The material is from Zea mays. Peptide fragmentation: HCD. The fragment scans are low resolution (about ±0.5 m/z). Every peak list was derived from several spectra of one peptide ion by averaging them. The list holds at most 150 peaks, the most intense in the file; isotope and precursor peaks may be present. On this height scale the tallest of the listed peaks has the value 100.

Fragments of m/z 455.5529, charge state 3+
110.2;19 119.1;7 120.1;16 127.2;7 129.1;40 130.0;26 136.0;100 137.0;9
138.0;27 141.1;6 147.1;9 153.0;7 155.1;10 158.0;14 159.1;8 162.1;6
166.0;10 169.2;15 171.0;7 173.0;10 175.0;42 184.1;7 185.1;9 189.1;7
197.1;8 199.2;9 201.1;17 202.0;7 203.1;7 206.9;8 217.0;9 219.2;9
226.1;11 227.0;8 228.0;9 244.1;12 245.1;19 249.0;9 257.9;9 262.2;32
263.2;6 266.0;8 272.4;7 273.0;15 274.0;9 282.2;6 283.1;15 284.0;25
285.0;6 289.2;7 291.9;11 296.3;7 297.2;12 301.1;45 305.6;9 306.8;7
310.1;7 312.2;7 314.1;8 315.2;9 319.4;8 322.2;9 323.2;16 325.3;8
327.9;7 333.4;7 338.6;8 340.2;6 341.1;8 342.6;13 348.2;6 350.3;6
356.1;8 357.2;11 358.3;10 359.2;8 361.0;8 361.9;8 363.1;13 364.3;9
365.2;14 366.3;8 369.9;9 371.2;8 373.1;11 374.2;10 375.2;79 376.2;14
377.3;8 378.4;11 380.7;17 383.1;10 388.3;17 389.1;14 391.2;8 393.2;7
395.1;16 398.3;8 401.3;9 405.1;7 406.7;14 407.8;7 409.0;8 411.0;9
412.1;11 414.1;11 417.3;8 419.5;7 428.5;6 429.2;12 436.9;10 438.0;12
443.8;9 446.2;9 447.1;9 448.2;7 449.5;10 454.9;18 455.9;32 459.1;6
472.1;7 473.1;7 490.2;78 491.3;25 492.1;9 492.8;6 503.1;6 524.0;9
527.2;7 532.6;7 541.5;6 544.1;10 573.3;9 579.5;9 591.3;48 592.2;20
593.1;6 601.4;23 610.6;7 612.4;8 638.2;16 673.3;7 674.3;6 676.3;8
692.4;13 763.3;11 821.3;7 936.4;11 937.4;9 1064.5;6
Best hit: YHKDETTDLSR (confident)
Monoisotopic mass: 1363.6368 Da
Explained intensity: 35%
Cleavages seen: 10 of 10
Residues the ladder does not order: none
Peak annotations:
imm(Y)	136.0
y3	375.2
y4	490.2
y5	591.3
b2	301.1
y1	175.0
y2	262.2
y4 isotope	491.3
y10++	601.4
y5 isotope	592.2
imm(H)	110.2
y2-NH3	245.1
y1-NH3	158.0
y3 isotope	376.2
y6	692.4
y2-H2O	244.1
b3	429.2
y3-H2O	357.2
y8	936.4
b4	544.1
y5++	296.3
b4-NH3	527.2
b5	673.3
y7	821.3
y9	1064.5